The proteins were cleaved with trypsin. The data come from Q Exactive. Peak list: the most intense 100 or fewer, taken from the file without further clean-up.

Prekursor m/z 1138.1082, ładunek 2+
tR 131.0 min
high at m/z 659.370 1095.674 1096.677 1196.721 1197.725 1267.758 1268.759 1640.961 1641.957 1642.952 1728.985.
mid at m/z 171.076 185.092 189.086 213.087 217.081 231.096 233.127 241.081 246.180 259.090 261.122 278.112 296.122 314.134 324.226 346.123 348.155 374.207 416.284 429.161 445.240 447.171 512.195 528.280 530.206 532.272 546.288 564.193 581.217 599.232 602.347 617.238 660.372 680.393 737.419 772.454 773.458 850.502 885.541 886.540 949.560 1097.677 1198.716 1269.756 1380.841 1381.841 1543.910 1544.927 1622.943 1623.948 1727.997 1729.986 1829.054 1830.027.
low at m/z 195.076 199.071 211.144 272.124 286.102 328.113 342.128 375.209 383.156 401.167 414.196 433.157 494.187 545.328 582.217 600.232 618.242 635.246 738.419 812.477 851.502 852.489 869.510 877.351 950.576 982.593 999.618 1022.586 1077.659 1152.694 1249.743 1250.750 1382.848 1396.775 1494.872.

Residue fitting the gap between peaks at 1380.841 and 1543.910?
That is a gap of 163.069, so it matches tyrosine (Y) (residue mass 163.063).

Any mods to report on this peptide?
No modifications to list.

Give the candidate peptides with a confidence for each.
SEETTSPYLATPLLLGGEGIVK
Match probability: 0.99

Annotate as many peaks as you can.
int(SP) 185.092; a2 189.086; b2-H2O 199.071; int(PL) 211.144; int(ET-H2O) 213.087; b2 217.081; int(ET) 231.096; int(PY-CO) 233.127; int(EE-H2O) 241.081; y2 246.180; int(EE) 259.090; int(PY) 261.122; int(PLL) 324.226; b3-H2O 328.113; b3 346.123; int(SPY) 348.155; int(PYL) 374.207; int(PYL) M+1 375.209; y4 416.284; b4-H2O 429.161; int(PYLA) 445.240; b4 447.171; b5-H2O 530.206; y5 545.328; int(PYLAT) 546.288; y6 602.347; b6-H2O 617.238; b6-H2O M+1 618.242; b6 635.246; y7 659.370; y7 M+1 660.372; y8 772.454; y8 M+1 773.458; b8-H2O 877.351; y9 885.541; y9 M+1 886.540; y11-H2O 1077.659; y11 1095.674; y11 M+1 1096.677; y11 M+2 1097.677; y12 1196.721; y12 M+1 1197.725; y13-H2O 1249.743; y13-H2O M+1 1250.750; y13 1267.758; y13 M+1 1268.759; y13 M+2 1269.756; y14 1380.841; y14 M+1 1381.841; y14 M+2 1382.848; y15 1543.910; y16-H2O 1622.943; y16-H2O M+1 1623.948; y16 1640.961; y16 M+1 1641.957; y16 M+2 1642.952; y17 1727.997

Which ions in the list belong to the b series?
b2, b3, b4 and b6.

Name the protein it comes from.
Malate dehydrogenase, mitochondrial (MEDL_62807, A0A8S3V8Q7), residues 284 to 305; it is shared, with other genes numbering 1.